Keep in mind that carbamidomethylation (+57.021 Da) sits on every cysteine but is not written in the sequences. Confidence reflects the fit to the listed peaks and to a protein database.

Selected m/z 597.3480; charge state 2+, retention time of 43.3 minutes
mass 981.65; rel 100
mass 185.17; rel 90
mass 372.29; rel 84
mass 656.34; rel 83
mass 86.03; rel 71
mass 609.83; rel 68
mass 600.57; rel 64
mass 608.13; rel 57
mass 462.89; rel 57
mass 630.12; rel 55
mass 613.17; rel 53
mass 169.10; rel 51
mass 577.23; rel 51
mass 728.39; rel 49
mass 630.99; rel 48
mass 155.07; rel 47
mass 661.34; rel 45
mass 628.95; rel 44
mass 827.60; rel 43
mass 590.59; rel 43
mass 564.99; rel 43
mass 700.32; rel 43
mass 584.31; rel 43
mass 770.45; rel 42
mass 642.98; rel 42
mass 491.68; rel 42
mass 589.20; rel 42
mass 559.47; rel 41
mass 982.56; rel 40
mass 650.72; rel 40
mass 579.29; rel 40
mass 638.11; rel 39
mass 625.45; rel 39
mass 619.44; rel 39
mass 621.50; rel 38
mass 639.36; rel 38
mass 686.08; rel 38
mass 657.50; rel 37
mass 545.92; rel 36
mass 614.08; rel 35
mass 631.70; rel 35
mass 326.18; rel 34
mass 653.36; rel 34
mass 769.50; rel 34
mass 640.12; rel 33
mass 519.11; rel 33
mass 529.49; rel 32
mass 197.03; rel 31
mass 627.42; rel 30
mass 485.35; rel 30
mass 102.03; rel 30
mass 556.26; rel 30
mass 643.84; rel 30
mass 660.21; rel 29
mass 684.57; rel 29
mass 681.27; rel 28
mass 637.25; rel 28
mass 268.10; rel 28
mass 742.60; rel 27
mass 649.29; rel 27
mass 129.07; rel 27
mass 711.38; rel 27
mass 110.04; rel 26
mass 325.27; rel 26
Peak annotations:
y3 +PQK 372.29
y4 +L 485.35
y5 +D 600.57
y6 +Q 728.39
y7 +V 827.60
y8²⁺ +P 462.89
y9 +G 981.65
y6-NH3 711.38
a2 185.17
y9 iso1 982.56
Putative peptide: LVGPVQDLPQK
Estimated confidence: confident, 99%
Also possible: nothing close
Formula: C54H92N14O16
Precursor mass error: -0.1 ppm
Share of listed intensity explained: 21%
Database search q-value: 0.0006
Protein: Inner membrane complex protein IMC2A (IMC2A, S8G6H2)
Protein's organism: Toxoplasma gondii
Observed mass: 1192.681 Da

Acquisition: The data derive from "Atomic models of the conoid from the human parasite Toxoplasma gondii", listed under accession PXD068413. Source organism: Toxoplasma gondii. The protease used was trypsin. Tandem mass spectra were obtained on Orbitrap Eclipse. Fragment tolerance: 0.5 m/z.